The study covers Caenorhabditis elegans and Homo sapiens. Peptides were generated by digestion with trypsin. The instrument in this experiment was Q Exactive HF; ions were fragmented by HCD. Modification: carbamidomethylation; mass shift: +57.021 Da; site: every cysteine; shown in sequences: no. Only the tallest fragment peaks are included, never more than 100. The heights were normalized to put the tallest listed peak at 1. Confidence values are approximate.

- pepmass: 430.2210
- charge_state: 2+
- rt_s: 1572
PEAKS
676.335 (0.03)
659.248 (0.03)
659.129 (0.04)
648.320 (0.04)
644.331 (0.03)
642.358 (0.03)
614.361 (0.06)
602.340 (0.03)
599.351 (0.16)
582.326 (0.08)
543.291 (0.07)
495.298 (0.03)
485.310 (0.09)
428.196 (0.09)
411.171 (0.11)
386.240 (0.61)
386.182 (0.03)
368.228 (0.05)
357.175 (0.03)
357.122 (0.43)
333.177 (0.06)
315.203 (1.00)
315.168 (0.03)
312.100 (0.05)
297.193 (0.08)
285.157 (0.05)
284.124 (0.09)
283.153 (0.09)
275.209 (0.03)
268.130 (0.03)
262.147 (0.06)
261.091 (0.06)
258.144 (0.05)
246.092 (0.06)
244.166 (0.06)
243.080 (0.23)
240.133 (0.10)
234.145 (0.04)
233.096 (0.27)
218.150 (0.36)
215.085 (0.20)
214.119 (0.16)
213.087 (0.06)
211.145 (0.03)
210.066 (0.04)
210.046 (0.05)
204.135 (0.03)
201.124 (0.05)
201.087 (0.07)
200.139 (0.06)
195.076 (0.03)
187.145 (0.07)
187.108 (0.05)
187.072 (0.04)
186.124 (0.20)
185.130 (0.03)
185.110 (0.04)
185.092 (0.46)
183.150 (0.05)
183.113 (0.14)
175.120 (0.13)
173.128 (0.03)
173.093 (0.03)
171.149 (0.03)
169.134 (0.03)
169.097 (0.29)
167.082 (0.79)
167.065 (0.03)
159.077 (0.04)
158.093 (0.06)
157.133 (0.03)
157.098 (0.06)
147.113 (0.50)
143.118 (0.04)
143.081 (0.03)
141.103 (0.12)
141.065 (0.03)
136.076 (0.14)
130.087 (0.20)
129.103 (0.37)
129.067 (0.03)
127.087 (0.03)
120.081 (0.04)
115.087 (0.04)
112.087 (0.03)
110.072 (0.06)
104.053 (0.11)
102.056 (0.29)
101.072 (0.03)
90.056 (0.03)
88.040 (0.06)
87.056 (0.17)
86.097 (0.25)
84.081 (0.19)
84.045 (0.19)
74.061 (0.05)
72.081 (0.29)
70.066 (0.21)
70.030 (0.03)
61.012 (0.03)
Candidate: EMNVAPAK
Chance of being right: 99%
Modifications: none; Chemical formula: C36H62N10O12S; Theoretical neutral mass: 858.4269 Da; Bond coverage: 6 of 7; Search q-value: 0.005; Organism: Caenorhabditis elegans
Fragment matches: 315.203 [y3] | 386.240 [y4] | 147.113 [y1] | 357.122 [b3-H2O] | 129.103 [y1-H2O] | 218.150 [y2] | 72.081 [immonium V] | 169.097 [int(AP)] | 102.056 [a1] | 233.096 [a2] | 243.080 [b2-H2O] | 70.066 [immonium P] | 186.124 [int(NV-CO)] | 130.087 [y1-NH3] | 84.081 [immonium K-NH3] | 84.045 [immonium E-H2O] | 87.056 [immonium N] | 214.119 [int(NV)] | 599.351 [y6] | 141.103 [int(AP-CO)] | 104.053 [immonium M] | 240.133 [int(APA)] | 485.310 [y5] | 297.193 [y3-H2O] | 582.326 [y6-NH3] | 200.139 [y2-H2O] | 246.092 [int(MN)] | 261.091 [b2] | 285.157 [int(NVA)] | 368.228 [y4-H2O] | 201.124 [y2-NH3] | 185.110 [y4-NH3(2+)]